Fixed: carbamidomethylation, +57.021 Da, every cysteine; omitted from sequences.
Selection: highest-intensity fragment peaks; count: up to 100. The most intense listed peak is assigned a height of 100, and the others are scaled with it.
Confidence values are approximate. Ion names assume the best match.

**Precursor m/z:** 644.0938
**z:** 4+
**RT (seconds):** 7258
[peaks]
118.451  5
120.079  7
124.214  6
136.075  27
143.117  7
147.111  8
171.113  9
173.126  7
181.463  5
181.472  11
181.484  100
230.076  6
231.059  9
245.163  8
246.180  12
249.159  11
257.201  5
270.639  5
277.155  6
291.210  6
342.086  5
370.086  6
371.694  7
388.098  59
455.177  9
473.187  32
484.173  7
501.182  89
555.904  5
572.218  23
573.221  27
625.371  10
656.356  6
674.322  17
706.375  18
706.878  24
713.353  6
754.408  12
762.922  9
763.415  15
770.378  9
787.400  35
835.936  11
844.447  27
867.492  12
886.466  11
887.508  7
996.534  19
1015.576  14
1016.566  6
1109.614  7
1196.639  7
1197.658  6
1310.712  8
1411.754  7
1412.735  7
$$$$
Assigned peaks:
* 147.111 = y1+ +K
* 246.180 = y2+ +V
* 625.371 = y5+ +HIE
* 754.408 = y6+ +E
* 867.492 = y7+ +L
* 996.534 = y8+ +E
* 1109.614 = y9+ +L
* 1196.639 = y10+ +S
* 1310.712 = y11+ +N
* 1411.754 = y12+ +T
* 706.375 = y12++
* 762.922 = y13++ +L
* 844.447 = y14++ +Y
* 171.113 = b2+ +AV
* 674.322 = b6+
* 787.400 = b7+ +I
* 886.466 = b8+ +V
* 835.936 = y14-NH3++
* 770.378 = b7-NH3+
* 143.117 = a2+
* 136.075 = immonium Y
* 706.878 = y12++ 13C
Candidate peptides:
1. AVLM[Oxidation]ENIVYLTNSLELEHIEVK - firm, 99%
Mods: oxidation on M4; Chemical formula: C115H189N27O37S; Theoretical neutral mass: 2572.3458 Da; Error: +0.1 ppm; Matched intensity: 37%; Backbone bonds with an ion: 15 of 21; Protein: Leucine--tRNA ligase, cytoplasmic (LARS1, Q9P2J5); Protein's organism: Homo sapiens; Order not fixed by the main ion series: A1-V2, L3-N6, H18-E20

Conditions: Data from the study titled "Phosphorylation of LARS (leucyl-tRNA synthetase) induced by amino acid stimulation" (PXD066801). Organism: Homo sapiens. Experimental condition: strain: HEK293T; material: cells; genotype: overexpression of FLAG-tagged LARS; extract: anti-FLAG affinity purification, in-gel digest of LARS band. Proteins were proteolysed with trypsin. Data were collected on Orbitrap Eclipse.